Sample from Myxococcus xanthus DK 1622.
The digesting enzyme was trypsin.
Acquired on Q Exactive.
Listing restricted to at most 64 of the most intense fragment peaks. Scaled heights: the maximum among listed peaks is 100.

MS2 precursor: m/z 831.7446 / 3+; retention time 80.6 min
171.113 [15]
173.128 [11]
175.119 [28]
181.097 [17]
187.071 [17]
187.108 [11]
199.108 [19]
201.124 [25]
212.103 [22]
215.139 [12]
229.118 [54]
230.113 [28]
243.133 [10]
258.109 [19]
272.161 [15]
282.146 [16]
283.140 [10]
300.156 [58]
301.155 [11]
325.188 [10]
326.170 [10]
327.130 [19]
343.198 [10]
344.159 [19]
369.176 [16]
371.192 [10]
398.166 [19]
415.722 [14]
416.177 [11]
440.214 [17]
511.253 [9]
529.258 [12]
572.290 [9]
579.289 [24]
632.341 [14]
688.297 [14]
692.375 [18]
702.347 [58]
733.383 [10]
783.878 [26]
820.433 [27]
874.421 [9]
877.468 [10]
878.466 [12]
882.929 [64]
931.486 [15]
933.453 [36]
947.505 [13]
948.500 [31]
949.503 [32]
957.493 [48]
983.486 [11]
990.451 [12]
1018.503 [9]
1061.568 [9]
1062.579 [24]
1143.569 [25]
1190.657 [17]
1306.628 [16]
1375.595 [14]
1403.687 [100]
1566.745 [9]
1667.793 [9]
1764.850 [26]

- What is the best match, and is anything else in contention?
  LDAASAVTPTYPYWHQLGFAER
Confidence in the match: 0.99

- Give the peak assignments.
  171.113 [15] int. AV
173.128 [11] ?
175.119 [28] y(1)
181.097 [17] int. TP-H2O
187.071 [17] int. DA
187.108 [11] ?
199.108 [19] int. TP
201.124 [25] a(2)
212.103 [22] int. AAS-H2O
215.139 [12] ?
229.118 [54] b(2)
230.113 [28] int. AAS
243.133 [10] ?
258.109 [19] int. DAA
272.161 [15] a(3)
282.146 [16] b(3)-H2O
283.140 [10] ?
300.156 [58] b(3)
301.155 [11] ?
325.188 [10] ?
326.170 [10] ?
327.130 [19] ?
343.198 [10] a(4)
344.159 [19] ?
369.176 [16] ?
371.192 [10] b(4)
398.166 [19] ?
415.722 [14] ?
416.177 [11] ?
440.214 [17] b(5)-H2O
511.253 [9] b(6)-H2O
529.258 [12] b(6)
572.290 [9] y(9)++
579.289 [24] y(5)
632.341 [14] ?
688.297 [14] ?
692.375 [18] y(6)
702.347 [58] y(11)++
733.383 [10] ?
783.878 [26] y(12)++
820.433 [27] y(7)
874.421 [9] y(14)-NH3++
877.468 [10] ?
878.466 [12] ?
882.929 [64] y(14)++
931.486 [15] ?
933.453 [36] y(15)++
947.505 [13] ?
948.500 [31] ?
949.503 [32] ?
957.493 [48] y(8)
983.486 [11] ?
990.451 [12] ?
1018.503 [9] y(17)++
1061.568 [9] ?
1062.579 [24] ?
1143.569 [25] y(9)
1190.657 [17] ?
1306.628 [16] y(10)
1375.595 [14] ?
1403.687 [100] y(11)
1566.745 [9] y(12)
1667.793 [9] y(13)
1764.850 [26] y(14)

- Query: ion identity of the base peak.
  The peak at m/z 1403.687 comes from y(11), that is, the last 11 residues (PYWHQLGFAER), charge 1+.

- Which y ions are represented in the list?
  y1, y5, y6, y7, y8, y9, y10, y11, y12, y13, y14, y15 and y17.

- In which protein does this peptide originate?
  Oxidoreductase, aldo/keto reductase family (MXAN_7043, Q1CWR7), residues 319 to 340.

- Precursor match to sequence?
  theoretical_mz=831.7448; error=-0.2 ppm.